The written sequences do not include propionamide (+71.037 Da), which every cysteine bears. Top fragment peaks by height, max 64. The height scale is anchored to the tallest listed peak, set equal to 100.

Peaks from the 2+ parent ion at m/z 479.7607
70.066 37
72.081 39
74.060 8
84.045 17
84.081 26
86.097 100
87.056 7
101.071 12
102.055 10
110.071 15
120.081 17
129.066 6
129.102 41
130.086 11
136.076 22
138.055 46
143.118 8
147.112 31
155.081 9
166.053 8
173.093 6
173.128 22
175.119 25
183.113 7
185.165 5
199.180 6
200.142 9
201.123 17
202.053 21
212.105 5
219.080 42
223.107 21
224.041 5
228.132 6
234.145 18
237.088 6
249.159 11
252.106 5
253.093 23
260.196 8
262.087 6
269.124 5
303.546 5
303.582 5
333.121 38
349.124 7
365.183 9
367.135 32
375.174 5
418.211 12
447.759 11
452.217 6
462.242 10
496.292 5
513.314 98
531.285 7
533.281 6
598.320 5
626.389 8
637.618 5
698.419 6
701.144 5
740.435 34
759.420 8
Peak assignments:
175.119	y_1
513.314	y_4
626.389	y_5
740.435	y_6
219.080	b_2
333.121	b_3
496.292	y_4-17
155.081	b_2-64
269.124	b_3-64
447.759	precursor-64(2+)
70.066	Imm-P
84.045	Imm-Q-17
86.097	Imm-L/I
87.056	Imm-N
101.071	Imm-Q
Call: AM[+15.9949]NIPQIR (prob. 0.98)
Elemental formula: C40H71N13O12S; Error: +0.3 ppm; Matched intensity: 42%; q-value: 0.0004; Protein: Dihydropyrimidine dehydrogenase [NADP(+)] (DPYD, Q28007); Residues: 165-172; Taxon: Bos taurus; Neutral mass: 957.507 Da; Order not shown by the fragments: A1-M2, P5-I7

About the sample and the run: Taxon: Bos taurus. The sample: strain: German Holstein; material: kidney cortex and medulla; medium: total mixed ration, 15% crude protein. Digestion was done with trypsin. The measurements were made on Q Exactive HF.